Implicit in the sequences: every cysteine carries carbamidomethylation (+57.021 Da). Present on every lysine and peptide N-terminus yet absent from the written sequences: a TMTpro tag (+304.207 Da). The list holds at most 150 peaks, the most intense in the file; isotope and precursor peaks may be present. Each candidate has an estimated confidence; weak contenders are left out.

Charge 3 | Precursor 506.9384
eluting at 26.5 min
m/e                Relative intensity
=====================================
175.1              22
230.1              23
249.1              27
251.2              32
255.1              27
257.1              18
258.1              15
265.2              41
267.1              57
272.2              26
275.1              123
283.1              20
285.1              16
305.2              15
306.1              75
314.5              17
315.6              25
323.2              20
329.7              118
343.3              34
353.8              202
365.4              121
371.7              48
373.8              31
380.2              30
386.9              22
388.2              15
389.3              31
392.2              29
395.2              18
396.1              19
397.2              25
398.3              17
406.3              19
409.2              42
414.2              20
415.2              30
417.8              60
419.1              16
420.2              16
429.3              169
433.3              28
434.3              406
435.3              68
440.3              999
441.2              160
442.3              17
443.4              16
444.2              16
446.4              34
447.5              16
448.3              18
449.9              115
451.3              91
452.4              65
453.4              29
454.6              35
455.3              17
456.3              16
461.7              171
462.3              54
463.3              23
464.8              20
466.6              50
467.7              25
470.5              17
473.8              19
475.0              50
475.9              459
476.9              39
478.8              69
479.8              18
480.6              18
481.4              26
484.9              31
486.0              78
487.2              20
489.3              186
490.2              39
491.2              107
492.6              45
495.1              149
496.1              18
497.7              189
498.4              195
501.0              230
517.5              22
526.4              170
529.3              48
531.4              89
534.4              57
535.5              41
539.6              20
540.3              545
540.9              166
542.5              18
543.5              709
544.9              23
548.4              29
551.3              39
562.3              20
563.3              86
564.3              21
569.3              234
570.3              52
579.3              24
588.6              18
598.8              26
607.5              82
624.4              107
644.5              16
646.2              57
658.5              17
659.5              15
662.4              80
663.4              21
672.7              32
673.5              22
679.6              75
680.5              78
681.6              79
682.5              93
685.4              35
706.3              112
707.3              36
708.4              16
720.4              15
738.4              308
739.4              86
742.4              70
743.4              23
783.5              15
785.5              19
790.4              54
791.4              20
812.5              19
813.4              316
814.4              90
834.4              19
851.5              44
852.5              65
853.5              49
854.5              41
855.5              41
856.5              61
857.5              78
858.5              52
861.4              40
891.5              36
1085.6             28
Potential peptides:
* EPPGGAHEPAPR (confidence 0.99)
Modified residues: only the fixed ones; Mass error: +1.5 ppm; Matched intensity: 47%; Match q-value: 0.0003; Protein: Voltage-dependent P/Q-type calcium channel subunit alpha (Cacna1a, A0A0G2JXK1); Residues: 2396-2407; Neutral mass: 1517.793 Da
Marked peaks: y4 (440.3); y11++ (543.5); b8++ (540.3); b7++ (475.9); b1 (434.3); b6 (813.4); y5 (569.3); precursor-H2O+++ (501.0); y6++ (353.8); y4 isotope (441.2); y10++ (495.1); y6 (706.3); b10++ (624.4); b6 isotope (814.4); b2 or b8-H2O++ (531.4); b5 (742.4); b1 isotope (435.3); y5 isotope (570.3); y5-H2O (551.3); y6 isotope (707.3); y9 (891.5); b4 (685.4); y11 (1085.6); y2 (272.2); b5 isotope (743.4); y1 (175.1)

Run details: Sampled organism(s): Rattus norvegicus. Sample details: strain: Sprague Dawley; material: supraoptic nucleus (neuronal cell bodies); group: treatments mixed within TMT plex: control and 48 h water deprivation; fraction: 12. Digestion of the proteins employed trypsin. MS2 spectra: CID, acquired on Orbitrap Fusion Lumos. The fragment scans are low resolution (about ±0.5 m/z).